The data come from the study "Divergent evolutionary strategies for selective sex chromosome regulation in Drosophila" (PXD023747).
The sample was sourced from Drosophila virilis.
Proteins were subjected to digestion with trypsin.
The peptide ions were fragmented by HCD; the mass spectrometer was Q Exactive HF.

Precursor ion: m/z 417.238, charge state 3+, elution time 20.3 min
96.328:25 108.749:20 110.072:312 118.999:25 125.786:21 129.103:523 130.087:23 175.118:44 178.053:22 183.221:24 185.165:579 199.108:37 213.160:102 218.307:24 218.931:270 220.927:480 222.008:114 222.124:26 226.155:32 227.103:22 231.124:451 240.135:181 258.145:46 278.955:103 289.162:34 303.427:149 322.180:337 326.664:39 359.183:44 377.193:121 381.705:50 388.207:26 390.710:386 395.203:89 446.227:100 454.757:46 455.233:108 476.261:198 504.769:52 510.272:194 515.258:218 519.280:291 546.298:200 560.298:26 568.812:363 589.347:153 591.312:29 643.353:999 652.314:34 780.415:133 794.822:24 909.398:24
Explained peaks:
- imm. H, 110.072
- y1-H2O, 129.103
- y1-NH3, 130.087
- a2, 185.165
- internal-PE-CO, 199.108
- b2, 213.160
- internal-PE, 227.103
- internal-EK-H2O, 240.135
- internal-EK, 258.145
- y6²⁺, 322.180
- internal-EKH-H2O, 377.193
- y7-H2O²⁺, 381.705
- y7²⁺, 390.710
- internal-EKH, 395.203
- y8²⁺, 454.757
- y9-H2O²⁺, 510.272
- y9²⁺, 519.280
- y5, 546.298
- y10-NH3²⁺, 560.298
- y10²⁺, 568.812
- b5-H2O, 589.347
- y6, 643.353
- y7, 780.415
Peptide: LVEKHPEGGRK 99%
Formula: C54H92N18O16; Theoretical neutral mass: 1248.6939 Da; Cleavages seen: 6 of 10; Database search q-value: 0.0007; Protein: 40S ribosomal protein S19a (Dvir\GJ15624, B4MAP9); Location: 112-122; Measured neutral mass: 1248.692 Da; Residues the ladder does not order: E7-K11